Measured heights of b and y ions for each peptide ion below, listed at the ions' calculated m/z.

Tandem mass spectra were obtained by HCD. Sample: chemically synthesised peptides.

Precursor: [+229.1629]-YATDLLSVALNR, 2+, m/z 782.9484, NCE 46
peak 175.119 46 = y1
peak 289.162 9 = y2
peak 393.234 31 = b1
peak 402.246 8 = y3
peak 464.271 21 = b2
peak 473.283 9 = y4
peak 565.318 8 = b3
peak 572.352 5 = y5
peak 659.383 4 = y6
peak 680.345 100 = b4
peak 772.468 5 = y7
peak 793.429 48 = b5
peak 885.552 24 = y8
peak 906.513 12 = b6
peak 993.545 11 = b7
peak 1000.579 5 = y9
peak 1101.626 3 = y10
peak 1172.663 7 = y11

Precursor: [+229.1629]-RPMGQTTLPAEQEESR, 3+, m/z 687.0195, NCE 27
peak 175.119 5 = y1
peak 262.151 27 = y2
peak 336.197 2 = b4 2+
peak 386.271 2 = b1
peak 391.194 7 = y3
peak 400.226 4 = b5 2+
peak 450.750 9 = b6 2+
peak 473.217 46 = y8 2+
peak 501.274 35 = b7 2+
peak 520.236 2 = y4
peak 529.759 4 = y9 2+
peak 557.816 100 = b8 2+
peak 606.342 5 = b9 2+
peak 641.861 10 = b10 2+
peak 648.295 12 = y5
peak 706.382 21 = b11 2+
peak 770.411 6 = b12 2+
peak 777.337 6 = y6
peak 834.932 7 = b13 2+
peak 848.374 5 = y7
peak 899.454 20 = b14 2+
peak 945.427 59 = y8
peak 1001.540 3 = b7
peak 1058.511 4 = y9
peak 1114.624 7 = b8

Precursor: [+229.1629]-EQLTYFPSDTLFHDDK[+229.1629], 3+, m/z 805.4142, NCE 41
peak 359.213 23 = b1
peak 372.198 31 = y4 2+
peak 376.276 100 = y1
peak 445.732 4 = y5 2+
peak 487.271 46 = b2
peak 491.303 47 = y2
peak 552.798 1 = y7 2+
peak 600.355 42 = b3
peak 606.330 64 = y3
peak 701.403 74 = b4
peak 743.389 35 = y4
peak 864.466 62 = b5
peak 890.457 19 = y5
peak 1003.541 4 = y6
peak 1011.535 38 = b6
peak 1104.589 3 = y7
peak 1219.616 1 = y8
peak 1306.648 1 = y9
peak 1310.647 4 = b9
peak 1403.700 2 = y10
peak 1411.694 1 = b10

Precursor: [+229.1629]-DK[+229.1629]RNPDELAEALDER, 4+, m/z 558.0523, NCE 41
peak 175.119 30 = y1
peak 286.857 5 = b3 3+
peak 304.162 100 = y2
peak 324.871 4 = b4 3+
peak 345.197 8 = b1
peak 351.731 3 = b2 2+
peak 357.222 1 = b5 3+
peak 395.564 68 = b6 3+
peak 419.188 12 = y3
peak 429.782 3 = b3 2+
peak 438.579 33 = b7 3+
peak 476.273 13 = b8 3+
peak 486.803 3 = b4 2+
peak 499.952 13 = b9 3+
peak 532.273 10 = y4
peak 542.967 17 = b10 3+
peak 566.646 5 = b11 3+
peak 592.843 26 = b6 2+
peak 603.310 21 = y5
peak 629.004 1 = y14 3+
peak 642.683 1 = b13 3+
peak 657.364 26 = b7 2+
peak 713.906 16 = b8 2+
peak 732.352 14 = y6
peak 749.425 13 = b9 2+
peak 803.389 13 = y7
peak 813.946 21 = b10 2+
peak 849.465 5 = b11 2+
peak 916.473 5 = y8
peak 1045.516 8 = y9

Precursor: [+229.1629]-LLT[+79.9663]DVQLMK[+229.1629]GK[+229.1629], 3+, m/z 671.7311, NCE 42
peak 343.254 100 = b1
peak 376.276 16 = y1
peak 395.781 4 = y3 2+
peak 433.297 18 = y2
peak 456.338 14 = b2
peak 461.301 5 = y4 2+
peak 517.843 6 = y5 2+
peak 581.873 6 = y6 2+
peak 631.407 17 = y7 2+
peak 688.920 8 = y8 2+
peak 790.555 5 = y3
peak 921.596 6 = y4
peak 1034.680 5 = y5

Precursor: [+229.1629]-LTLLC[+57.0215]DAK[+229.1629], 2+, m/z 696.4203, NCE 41
peak 343.254 69 = b1
peak 376.276 38 = y1
peak 444.302 88 = b2
peak 447.313 100 = y2
peak 557.386 56 = b3
peak 562.340 20 = y3
peak 670.470 26 = b4
peak 722.370 33 = y4
peak 830.501 6 = b5
peak 835.455 22 = y5
peak 945.528 31 = b6
peak 948.539 10 = y6
peak 1016.565 5 = b7
peak 1049.586 13 = y7

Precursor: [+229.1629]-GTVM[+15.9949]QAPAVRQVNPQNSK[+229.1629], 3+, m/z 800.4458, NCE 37
peak 287.192 14 = b1
peak 376.276 29 = y1
peak 388.239 43 = b2
peak 401.735 29 = y5 2+
peak 463.308 43 = y2
peak 487.308 43 = b3
peak 577.351 43 = y3
peak 783.949 71 = y12 2+
peak 802.462 100 = y5
peak 819.468 29 = y13 2+
peak 833.439 29 = b6
peak 883.497 29 = y14 2+
peak 916.505 29 = y6

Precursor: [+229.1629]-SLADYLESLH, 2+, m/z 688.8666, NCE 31
peak 156.077 100 = y1
peak 269.161 12 = y2
peak 317.202 3 = b1
peak 356.193 12 = y3
peak 430.286 3 = b2
peak 485.235 4 = y4
peak 501.323 3 = b3
peak 598.320 1 = y5
peak 616.350 20 = b4
peak 761.383 3 = y6
peak 779.414 17 = b5
peak 892.498 10 = b6
peak 1021.540 11 = b7
peak 1108.572 15 = b8
peak 1221.656 7 = b9

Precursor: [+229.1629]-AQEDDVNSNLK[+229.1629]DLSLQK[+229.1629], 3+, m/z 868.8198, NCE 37
peak 301.207 51 = b1
peak 376.276 69 = y1
peak 429.266 32 = b2
peak 504.334 46 = y2
peak 558.308 25 = b3
peak 617.418 30 = y3
peak 645.413 23 = y7 2+
peak 673.335 58 = b4
peak 701.955 17 = y8 2+
peak 704.450 47 = y4
peak 758.977 13 = y9 2+
peak 788.362 100 = b5
peak 802.493 19 = y10 2+
peak 817.534 63 = y5
peak 836.949 29 = b11 2+
peak 859.514 19 = y11 2+
peak 887.431 27 = b6
peak 894.462 91 = b12 2+
peak 909.048 37 = y12 2+
peak 932.561 40 = y6
peak 951.004 18 = b13 2+
peak 966.562 25 = y13 2+
peak 994.520 23 = b14 2+
peak 1001.474 18 = b7
peak 1024.075 11 = y14 2+
peak 1051.062 9 = b15 2+
peak 1115.092 14 = b16 2+
peak 1152.626 9 = y16 2+
peak 1202.549 17 = b9
peak 1289.819 10 = y7
peak 1315.633 10 = b10
peak 1402.903 3 = y8
peak 1603.978 2 = y10
peak 1718.021 1 = y11
peak 1787.918 2 = b12

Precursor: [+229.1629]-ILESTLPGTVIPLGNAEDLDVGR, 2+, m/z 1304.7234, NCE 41
peak 175.119 25 = y1
peak 232.140 9 = y2
peak 331.209 100 = y3
peak 343.254 71 = b1
peak 446.236 7 = y4
peak 456.338 35 = b2
peak 559.320 37 = y5
peak 585.381 43 = b3
peak 672.413 32 = b4
peak 674.347 7 = y6
peak 773.461 28 = b5
peak 803.389 1 = y7
peak 874.427 2 = y8
peak 886.545 13 = b6
peak 1045.491 3 = y10
peak 1141.667 1 = b9
peak 1255.628 7 = y12
peak 1368.712 2 = y13
peak 1722.902 3 = y17